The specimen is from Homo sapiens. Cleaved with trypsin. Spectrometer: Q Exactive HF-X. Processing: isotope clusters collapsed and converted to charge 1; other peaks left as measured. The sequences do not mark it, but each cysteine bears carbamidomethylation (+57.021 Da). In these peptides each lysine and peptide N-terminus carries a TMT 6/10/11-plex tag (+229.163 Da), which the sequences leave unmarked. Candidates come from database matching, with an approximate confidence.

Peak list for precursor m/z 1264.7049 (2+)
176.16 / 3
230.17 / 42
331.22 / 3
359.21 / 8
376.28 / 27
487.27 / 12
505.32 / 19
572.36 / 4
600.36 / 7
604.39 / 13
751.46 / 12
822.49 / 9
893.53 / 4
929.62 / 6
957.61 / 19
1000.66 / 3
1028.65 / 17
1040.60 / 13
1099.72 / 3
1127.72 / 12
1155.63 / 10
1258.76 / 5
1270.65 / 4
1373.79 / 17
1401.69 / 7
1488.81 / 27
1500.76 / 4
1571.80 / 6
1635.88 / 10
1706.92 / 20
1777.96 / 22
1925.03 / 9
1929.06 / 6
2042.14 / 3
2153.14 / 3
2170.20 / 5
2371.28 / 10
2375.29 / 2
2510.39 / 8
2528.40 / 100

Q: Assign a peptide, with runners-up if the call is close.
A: EQLKAVMDDFAAFVEK - 99%

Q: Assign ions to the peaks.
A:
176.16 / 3 ?
230.17 / 42 tag ion
331.22 / 3 a1
359.21 / 8 b1
376.28 / 27 y1
487.27 / 12 b2
505.32 / 19 y2
572.36 / 4 a3
600.36 / 7 b3
604.39 / 13 y3
751.46 / 12 y4
822.49 / 9 y5
893.53 / 4 y6
929.62 / 6 a4
957.61 / 19 b4
1000.66 / 3 a5
1028.65 / 17 b5
1040.60 / 13 y7
1099.72 / 3 a6
1127.72 / 12 b6
1155.63 / 10 y8
1258.76 / 5 b7
1270.65 / 4 y9
1373.79 / 17 b8
1401.69 / 7 y10
1488.81 / 27 b9
1500.76 / 4 y11
1571.80 / 6 y12
1635.88 / 10 b10
1706.92 / 20 b11
1777.96 / 22 b12
1925.03 / 9 b13
1929.06 / 6 y13
2042.14 / 3 y14
2153.14 / 3 b15
2170.20 / 5 y15
2371.28 / 10 ?
2375.29 / 2 ?
2510.39 / 8 ?
2528.40 / 100 precursor